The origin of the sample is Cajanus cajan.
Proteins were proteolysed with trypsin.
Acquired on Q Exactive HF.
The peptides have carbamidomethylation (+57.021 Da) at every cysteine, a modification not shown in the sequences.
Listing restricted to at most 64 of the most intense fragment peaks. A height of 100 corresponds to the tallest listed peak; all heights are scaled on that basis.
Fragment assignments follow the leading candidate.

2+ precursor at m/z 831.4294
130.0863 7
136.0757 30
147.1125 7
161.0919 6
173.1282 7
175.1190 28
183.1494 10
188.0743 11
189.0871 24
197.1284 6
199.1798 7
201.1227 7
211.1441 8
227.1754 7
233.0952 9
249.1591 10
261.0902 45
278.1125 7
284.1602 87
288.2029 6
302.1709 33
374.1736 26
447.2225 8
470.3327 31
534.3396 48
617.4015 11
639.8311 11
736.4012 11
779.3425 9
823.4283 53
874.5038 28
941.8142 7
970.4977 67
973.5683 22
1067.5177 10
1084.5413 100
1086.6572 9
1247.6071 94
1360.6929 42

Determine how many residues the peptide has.
The peptide has 14 residues.

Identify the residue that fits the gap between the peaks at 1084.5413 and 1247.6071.
The spacing comes out at 163.0658. That corresponds to tyrosine (Y), residue mass 163.0633.

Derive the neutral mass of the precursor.
1660.844 Da [(m/z − 1.00728) × 2].

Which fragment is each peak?
175.1190 -> y1 | 288.2029 -> y2 | 534.3396 -> y4 | 736.4012 -> y6 | 823.4283 -> y7 | 970.4977 -> y8 | 1084.5413 -> y9 | 1247.6071 -> y10 | 1360.6929 -> y11 | 189.0871 -> b2 | 302.1709 -> b3 | 1067.5177 -> y9-NH3 | 284.1602 -> b3-H2O | 161.0919 -> a2 | 173.1282 -> internal-SI-CO | 199.1798 -> internal-IL-CO | 201.1227 -> internal-SI | 227.1754 -> internal-IL | 278.1125 -> internal-YN | 136.0757 -> imm. Y

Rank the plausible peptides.
TSILYNFSSDFVLR (confidence 0.99)

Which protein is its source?
HotDog ACOT-type domain-containing protein (KK1_018722, A0A151TAR8), residues 89 to 102.

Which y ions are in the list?
y1, y2, y4, y6, y7, y8, y9, y10 and y11.

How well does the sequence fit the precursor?
From the calculated m/z, 831.4303, an error of -1.1 ppm follows.

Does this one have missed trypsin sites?
The peptide contains none.